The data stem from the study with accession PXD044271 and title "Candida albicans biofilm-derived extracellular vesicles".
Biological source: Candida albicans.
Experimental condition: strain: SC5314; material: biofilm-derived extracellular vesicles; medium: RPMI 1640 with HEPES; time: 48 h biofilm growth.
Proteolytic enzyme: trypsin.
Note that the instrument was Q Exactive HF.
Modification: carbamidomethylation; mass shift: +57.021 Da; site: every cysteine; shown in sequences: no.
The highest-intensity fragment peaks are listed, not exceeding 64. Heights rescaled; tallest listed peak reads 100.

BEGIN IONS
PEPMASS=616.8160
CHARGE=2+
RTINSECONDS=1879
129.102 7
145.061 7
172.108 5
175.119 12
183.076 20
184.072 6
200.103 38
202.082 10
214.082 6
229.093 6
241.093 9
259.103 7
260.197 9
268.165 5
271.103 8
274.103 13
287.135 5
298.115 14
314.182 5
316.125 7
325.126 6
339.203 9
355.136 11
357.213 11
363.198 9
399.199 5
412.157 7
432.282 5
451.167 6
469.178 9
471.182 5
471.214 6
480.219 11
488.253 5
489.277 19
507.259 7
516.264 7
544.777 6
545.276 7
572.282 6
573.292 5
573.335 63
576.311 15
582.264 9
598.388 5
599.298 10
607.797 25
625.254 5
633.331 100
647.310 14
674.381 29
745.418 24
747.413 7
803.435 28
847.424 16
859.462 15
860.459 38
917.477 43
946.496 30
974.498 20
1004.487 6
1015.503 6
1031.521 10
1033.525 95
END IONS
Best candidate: AQSSNATPLSTR (99%)
Calculated mass: 1231.6157 Da; Mass error: +1.4 ppm; Explained intensity: 36%; Bonds covered: 8 of 11; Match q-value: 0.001; Source protein: Protein transport protein Sec61 subunit beta (CAALFM_CR01490CA, A0A1D8PRY9); Location: 29-40; Neutral mass: 1231.617 Da
Peaks accounted for: y_10 = 1033.525; y_5 = 573.335; b_2 = 200.103; y_9 = 946.496; y_6 = 674.381; y_7 = 745.418; b_2-NH3 = 183.076; y_8 = 859.462; y_1 = 175.119; y_3 = 363.198; b_3 = 287.135; a_2 = 172.108; b_5-NH3 = 471.182